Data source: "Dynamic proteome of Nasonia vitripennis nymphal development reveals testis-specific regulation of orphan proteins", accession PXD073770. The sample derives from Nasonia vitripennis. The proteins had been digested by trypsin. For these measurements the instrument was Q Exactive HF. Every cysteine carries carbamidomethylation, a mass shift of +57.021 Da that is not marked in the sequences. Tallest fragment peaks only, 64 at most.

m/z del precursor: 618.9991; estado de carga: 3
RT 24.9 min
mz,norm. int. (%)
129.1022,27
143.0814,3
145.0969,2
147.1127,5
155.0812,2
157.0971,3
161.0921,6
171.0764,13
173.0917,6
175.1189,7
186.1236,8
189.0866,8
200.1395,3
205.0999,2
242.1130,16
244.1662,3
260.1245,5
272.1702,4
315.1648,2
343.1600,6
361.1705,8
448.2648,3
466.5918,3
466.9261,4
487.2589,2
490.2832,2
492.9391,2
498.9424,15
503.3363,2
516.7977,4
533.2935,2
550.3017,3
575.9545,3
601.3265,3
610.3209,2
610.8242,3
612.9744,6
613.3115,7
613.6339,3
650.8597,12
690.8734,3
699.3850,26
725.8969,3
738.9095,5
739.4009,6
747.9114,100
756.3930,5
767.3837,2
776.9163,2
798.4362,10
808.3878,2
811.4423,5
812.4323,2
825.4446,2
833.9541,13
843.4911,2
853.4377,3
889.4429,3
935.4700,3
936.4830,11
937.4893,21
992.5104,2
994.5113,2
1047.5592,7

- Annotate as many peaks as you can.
  - 145.0969: internal TA-CO
- 155.0812: internal TA-H2O
- 161.0921: a2
- 171.0764: b2-H2O
- 173.0917: internal TA
- 175.1189: y1
- 189.0866: b2
- 242.1130: b3-H2O
- 260.1245: b3
- 272.1702: y2
- 343.1600: b4-H2O
- 361.1705: b4
- 448.2648: internal PPPR
- 487.2589: y5
- 550.3017: b11²⁺
- 650.8597: y13²⁺
- 690.8734: y14-NH3²⁺
- 699.3850: y14²⁺
- 738.9095: y15-H2O²⁺
- 739.4009: y15-NH3²⁺
- 747.9114: y15²⁺
- 756.3930: y8
- 798.4362: y16²⁺
- 825.4446: y17-NH3²⁺
- 833.9541: y17²⁺
- 1047.5592: y11

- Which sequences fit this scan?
  STATPPPRPPPPTAGGTPR (99%)

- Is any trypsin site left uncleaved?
  None.

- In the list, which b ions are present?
  b2, b3, b4 and b11.

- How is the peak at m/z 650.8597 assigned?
  m/z 650.8597 is labelled y13²⁺, which refers to the last 13 residues (PRPPPPTAGGTPR), charge 2+.

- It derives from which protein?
  ENTH domain-containing protein (A0A7M7Q937), residues 579 to 597 (other genes whose proteins hold it: 28).